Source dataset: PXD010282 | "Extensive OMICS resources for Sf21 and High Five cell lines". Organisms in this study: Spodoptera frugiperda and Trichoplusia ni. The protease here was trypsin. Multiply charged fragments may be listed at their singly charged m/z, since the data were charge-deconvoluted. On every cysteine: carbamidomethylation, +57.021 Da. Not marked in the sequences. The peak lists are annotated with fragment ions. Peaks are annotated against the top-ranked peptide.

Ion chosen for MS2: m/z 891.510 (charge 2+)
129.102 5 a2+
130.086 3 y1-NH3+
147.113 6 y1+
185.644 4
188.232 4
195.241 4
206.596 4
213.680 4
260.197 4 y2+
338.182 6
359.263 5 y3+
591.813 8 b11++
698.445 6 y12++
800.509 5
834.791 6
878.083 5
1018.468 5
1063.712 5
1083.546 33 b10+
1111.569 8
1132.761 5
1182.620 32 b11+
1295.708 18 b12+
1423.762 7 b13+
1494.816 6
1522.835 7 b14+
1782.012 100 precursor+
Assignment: VGDDLRQDALVLQVIK - very likely, 90%
Matched intensity: 77%
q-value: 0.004
Order taken from the database: V1-D4, L5-L10